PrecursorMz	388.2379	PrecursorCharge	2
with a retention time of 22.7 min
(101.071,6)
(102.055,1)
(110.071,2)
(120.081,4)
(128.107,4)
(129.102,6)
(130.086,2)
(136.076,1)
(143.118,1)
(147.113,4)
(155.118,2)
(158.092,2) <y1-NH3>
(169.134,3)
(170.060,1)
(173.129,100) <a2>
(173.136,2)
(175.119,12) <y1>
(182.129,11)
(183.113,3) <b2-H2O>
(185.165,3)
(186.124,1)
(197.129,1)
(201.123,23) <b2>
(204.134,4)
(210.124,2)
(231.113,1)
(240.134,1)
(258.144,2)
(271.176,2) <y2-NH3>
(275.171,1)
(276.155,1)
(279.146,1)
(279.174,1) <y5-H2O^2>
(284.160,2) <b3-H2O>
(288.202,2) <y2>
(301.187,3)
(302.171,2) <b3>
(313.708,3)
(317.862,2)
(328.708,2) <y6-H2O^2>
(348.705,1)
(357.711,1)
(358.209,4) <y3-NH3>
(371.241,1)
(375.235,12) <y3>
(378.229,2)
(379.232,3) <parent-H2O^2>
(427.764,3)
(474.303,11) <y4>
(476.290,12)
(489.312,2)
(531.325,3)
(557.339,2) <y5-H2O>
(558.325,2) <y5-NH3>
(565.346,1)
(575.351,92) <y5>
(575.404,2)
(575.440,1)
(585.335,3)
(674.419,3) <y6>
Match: TVTVSLR
Match confidence: firm, 99%
Next best: nothing close
PTMs: none
Bonds covered: 6 of 6
Order not fixed by the main ion series: none

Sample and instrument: Digestion enzyme: trypsin. The measurements used Orbitrap Exploris 480 as the mass spectrometer and HCD for fragmentation.